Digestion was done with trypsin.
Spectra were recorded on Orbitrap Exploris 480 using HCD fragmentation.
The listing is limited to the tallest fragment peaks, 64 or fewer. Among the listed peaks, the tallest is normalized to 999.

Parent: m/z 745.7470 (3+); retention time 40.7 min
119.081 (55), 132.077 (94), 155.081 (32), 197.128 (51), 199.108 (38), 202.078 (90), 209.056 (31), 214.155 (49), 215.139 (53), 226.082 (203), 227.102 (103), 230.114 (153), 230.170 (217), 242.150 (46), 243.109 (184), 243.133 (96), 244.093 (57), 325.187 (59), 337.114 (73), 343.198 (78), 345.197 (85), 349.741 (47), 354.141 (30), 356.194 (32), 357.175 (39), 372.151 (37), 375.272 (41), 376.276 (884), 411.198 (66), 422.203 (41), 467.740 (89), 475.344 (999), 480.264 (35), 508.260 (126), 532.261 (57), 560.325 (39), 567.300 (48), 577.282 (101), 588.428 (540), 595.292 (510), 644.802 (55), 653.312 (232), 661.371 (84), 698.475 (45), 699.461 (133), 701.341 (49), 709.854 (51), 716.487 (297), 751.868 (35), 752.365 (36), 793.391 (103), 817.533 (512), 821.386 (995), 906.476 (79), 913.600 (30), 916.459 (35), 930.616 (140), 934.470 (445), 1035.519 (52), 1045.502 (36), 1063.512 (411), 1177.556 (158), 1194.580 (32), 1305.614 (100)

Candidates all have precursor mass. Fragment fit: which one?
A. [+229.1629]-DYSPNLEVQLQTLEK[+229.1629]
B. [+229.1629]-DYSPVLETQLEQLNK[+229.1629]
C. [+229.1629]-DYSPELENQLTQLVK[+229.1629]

C, namely [+229.1629]-DYSPELENQLTQLVK[+229.1629]. Matched b and y ions by option: 4 for A, 4 for B and 14 for C.

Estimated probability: 99%
Fragment ions: 376.276 is y1; 475.344 is y2; 588.428 is y3; 716.487 is y4; 817.533 is y5; 930.616 is y6; 345.197 is b1; 508.260 is b2; 595.292 is b3; 821.386 is b5; 934.470 is b6; 1063.512 is b7; 1177.556 is b8; 1305.614 is b9; 698.475 is y4-H2O; 699.461 is y4-NH3; 577.282 is b3-H2O; 916.459 is b6-H2O; 1045.502 is b7-H2O; 480.264 is a2; 567.300 is a3; 793.391 is a5; 906.476 is a6; 1035.519 is a7; 197.128 is internal-LT-H2O; 199.108 is internal-PE-CO; 214.155 is internal-QL-CO; 215.139 is internal-LT; 226.082 is internal-EN-H2O; 227.102 is internal-PE; 230.114 is internal-TQ; 242.150 is internal-QL; 243.109 is internal-NQ; 243.133 is internal-EL; 244.093 is internal-EN; 325.187 is internal-QLT-H2O; 343.198 is internal-QLT; 354.141 is internal-ENQ-H2O; 356.194 is internal-NQL; 357.175 is internal-LEN; 372.151 is internal-ENQ; 230.170 is cleaved tag